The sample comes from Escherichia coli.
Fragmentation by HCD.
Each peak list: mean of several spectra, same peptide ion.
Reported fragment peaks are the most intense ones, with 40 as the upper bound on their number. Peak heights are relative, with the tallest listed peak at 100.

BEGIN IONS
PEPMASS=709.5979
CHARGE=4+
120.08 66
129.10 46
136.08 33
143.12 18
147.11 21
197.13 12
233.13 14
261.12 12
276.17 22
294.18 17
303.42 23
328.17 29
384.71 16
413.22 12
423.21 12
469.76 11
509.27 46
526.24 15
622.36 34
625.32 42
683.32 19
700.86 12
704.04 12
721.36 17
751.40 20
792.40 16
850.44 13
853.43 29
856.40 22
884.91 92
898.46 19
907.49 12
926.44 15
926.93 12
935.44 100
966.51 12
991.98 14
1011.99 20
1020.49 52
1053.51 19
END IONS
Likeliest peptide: FKM(+15.99)PYIGLTGSYRYEDFELGGTFK
Reliability: confident, 99%
Calculated monoisotopic mass: 2834.3626 Da; Protein match: Protease 7 (ompT, P09169)
Fragment assignments:
- 120.08: immonium F
- 129.10: y1-H2O
- 136.08: immonium Y
- 147.11: y1
- 233.13: internal PY-CO
- 261.12: internal PY
- 276.17: b2
- 294.18: y2
- 423.21: b3
- 509.27: y5
- 622.36: y6
- 683.32: b5
- 751.40: y7
- 853.43: b7
- 856.40: y14++
- 884.91: y15++
- 898.46: y8
- 926.44: y16-H2O++
- 926.93: y16-NH3++
- 935.44: y16++
- 966.51: b8
- 991.98: y17++
- 1011.99: y18-NH3++
- 1020.49: y18++